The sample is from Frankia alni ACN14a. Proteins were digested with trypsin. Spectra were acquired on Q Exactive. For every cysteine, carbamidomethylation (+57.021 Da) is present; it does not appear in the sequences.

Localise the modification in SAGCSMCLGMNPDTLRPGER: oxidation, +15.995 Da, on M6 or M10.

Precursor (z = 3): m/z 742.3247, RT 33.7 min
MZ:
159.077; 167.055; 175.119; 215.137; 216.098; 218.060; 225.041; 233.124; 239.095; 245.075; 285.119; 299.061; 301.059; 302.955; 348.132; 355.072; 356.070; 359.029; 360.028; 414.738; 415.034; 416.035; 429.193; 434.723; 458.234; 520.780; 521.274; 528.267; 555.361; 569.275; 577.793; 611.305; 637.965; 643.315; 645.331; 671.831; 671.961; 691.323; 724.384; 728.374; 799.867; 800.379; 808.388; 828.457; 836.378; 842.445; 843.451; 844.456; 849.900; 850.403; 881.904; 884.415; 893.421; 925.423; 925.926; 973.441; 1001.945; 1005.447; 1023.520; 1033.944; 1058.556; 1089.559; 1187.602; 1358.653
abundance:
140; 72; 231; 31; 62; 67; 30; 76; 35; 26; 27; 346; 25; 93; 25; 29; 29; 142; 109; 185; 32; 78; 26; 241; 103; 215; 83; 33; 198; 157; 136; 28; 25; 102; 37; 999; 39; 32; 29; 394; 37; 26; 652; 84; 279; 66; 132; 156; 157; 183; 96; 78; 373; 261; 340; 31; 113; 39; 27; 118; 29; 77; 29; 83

site: M6 | peptide: SAGCSM[+15.9949]CLGMNPDTLRPGER. With the modification on M6 there is a fit to y12++ at 671.831, y13++ at 728.374 and y14++ at 808.388; with it on M10 there is not.

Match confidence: 0.99
Assigned peaks:
b2	159.077
y1	175.119
internal TL	215.137
b3	216.098
internal GC	218.060
y7++	414.738
y4	458.234
y9++	520.780
y10++	577.793
y11++	643.315
y12++	671.831
y13++	728.374
y14-NH3++	799.867
y14++	808.388
y7	828.457
y15++	881.904
y16-CH4SO++	893.421
y16++	925.423
y16++ iso1	925.926
y17-CH4SO++	973.441
y18-CH4SO++	1001.945
y17++	1005.447
y9-NH3	1023.520
y18++	1033.944